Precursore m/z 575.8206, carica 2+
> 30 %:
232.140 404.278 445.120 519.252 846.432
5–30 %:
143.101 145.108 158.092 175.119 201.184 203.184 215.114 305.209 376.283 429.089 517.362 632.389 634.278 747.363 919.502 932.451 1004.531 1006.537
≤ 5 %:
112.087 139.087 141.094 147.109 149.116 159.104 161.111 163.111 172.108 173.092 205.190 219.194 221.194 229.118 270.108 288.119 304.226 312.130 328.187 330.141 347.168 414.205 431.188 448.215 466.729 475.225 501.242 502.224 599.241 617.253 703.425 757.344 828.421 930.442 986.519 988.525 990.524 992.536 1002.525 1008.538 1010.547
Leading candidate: [+304.2054]-LVDAESGR [60%]; [+304.2054]-VLDAESGR [40%]
Two adjacent residues could be the other way round.
Measured neutral mass: 1149.627 Da
Fragment annotation (best match): 112.09 = imm. R-NH3, 158.09 = y_1-NH3, 175.12 = y_1, 215.11 = y_2-NH3, 232.14 = y_2, 270.11 = internal AES-H2O, 288.12 = internal AES, 305.21 = whole tag, 431.19 = y_4-NH3, 448.22 = y_4, 501.24 = y_5-H2O, 502.22 = y_5-NH3, 517.36 = b_2, 519.25 = y_5, 617.25 = y_6-NH3, 632.39 = b_3, 634.28 = y_6, 703.43 = b_4, 919.50 = b_6

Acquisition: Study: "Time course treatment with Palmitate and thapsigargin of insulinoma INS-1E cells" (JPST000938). Sampled organism(s): Rattus rattus. The sample: material: INS-1E insulinoma cells; strain: INS-1E. enzyme=trypsin. Fragmentation: HCD; instrument: LTQ Orbitrap Velos.